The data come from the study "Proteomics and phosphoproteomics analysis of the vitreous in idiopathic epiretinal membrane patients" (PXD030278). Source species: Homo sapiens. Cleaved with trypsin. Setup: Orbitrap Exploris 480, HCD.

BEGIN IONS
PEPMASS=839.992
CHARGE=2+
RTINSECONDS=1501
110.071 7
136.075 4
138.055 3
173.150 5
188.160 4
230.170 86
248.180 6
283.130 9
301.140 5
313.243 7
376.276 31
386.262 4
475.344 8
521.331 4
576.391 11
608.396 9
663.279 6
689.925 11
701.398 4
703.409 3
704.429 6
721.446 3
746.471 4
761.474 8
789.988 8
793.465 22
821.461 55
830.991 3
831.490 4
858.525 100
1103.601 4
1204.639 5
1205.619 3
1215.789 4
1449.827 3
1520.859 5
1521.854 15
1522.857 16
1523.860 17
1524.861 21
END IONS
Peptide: (+229.16)-SIYK(+100.02)PGQTVK(+229.16)
Estimated confidence: 85%
Also possible: none in contention
PTMs: a TMT 6/10/11-plex tag on the N-terminus, succinylation on K4 and a TMT 6/10/11-plex tag on K10; Molecular formula: C71[13C]8H129N15[15N]2O22; Matched intensity: 64%; Backbone bonds with an ion: 5 of 9; Species: Homo sapiens; Observed mass: 1677.969 Da
Assigned peaks: 136.075 is Imm-Y, 230.170 is cleaved tag, 376.276 is y1, 475.344 is y2, 576.391 is y3, 761.474 is y5, 793.465 is a4, 821.461 is b4, 830.991 is precursor-H2O++, 831.490 is precursor-H2O++ M+1, 858.525 is y6, 1103.601 is b7, 1204.639 is b8